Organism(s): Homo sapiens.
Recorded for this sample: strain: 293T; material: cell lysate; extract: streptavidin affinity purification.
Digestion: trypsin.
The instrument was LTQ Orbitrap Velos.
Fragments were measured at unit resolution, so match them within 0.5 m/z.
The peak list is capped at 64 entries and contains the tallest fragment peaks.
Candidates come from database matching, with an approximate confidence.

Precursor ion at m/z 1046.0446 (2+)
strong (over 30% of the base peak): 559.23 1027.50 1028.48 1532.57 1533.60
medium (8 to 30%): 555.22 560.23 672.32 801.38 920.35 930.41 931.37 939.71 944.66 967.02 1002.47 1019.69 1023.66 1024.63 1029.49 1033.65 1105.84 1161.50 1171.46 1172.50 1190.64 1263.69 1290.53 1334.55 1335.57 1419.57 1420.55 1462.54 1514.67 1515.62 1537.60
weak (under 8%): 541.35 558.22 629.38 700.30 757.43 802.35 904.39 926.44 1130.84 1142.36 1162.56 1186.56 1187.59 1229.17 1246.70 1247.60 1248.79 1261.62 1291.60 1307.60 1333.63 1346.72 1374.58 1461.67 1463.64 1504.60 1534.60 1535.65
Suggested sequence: ASPFLLQYIQEEIPNYR[+10.0083] - confident
Modifications: a heavy SILAC label on R17; Molecular formula: C91[13C]6H145N19[15N]4O28; Calculated monoisotopic mass: 2090.0712 Da; Protein match: Phosphoribosyl pyrophosphate synthase-associated protein 1 (PRPSAP1, Q14558); Protein's organism: Homo sapiens; Residues whose order the peaks leave open: A1-S2, P3-L6, P14-R17
Fragment assignments: y4 at 559.23, y5 at 672.32, y6 at 801.38, y7 at 930.41, y9 at 1171.46, y10 at 1334.55, y11 at 1462.54, y15 2+ at 967.02, b6 at 629.38, b7 at 757.43, b8 at 920.35, b9 at 1033.65, b10 at 1161.50, b11 at 1290.53, b12 at 1419.57, b13 at 1532.57, b13-H2O at 1514.67, b13-NH3 at 1515.62, a13 at 1504.60, y4 isotope at 560.23, y6 isotope at 802.35, y7 isotope at 931.37, b10 isotope at 1162.56, y9 isotope at 1172.50, b11 isotope at 1291.60, y10 isotope at 1335.57, b12 isotope at 1420.55, y11 isotope at 1463.64, b13 isotope at 1533.60